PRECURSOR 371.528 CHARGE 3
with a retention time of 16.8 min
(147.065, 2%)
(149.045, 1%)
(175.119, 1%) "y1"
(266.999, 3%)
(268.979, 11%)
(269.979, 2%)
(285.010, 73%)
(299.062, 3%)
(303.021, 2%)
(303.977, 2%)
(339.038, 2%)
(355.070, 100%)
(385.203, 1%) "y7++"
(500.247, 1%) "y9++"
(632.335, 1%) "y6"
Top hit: LTEHATTPSR (0.90)
Elemental formula: C46H77N15O17
Intensity explained: 2%
Bonds covered: 4 of 9
Taxon: Danio rerio
Measured neutral mass: 1111.562 Da
Order not shown by the fragments: T2-E3, A5-S9

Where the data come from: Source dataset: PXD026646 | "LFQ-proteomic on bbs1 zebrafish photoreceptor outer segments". Sample from Danio rerio. Digestion enzyme: trypsin. The measurements used Q Exactive HF as the mass spectrometer and HCD for fragmentation.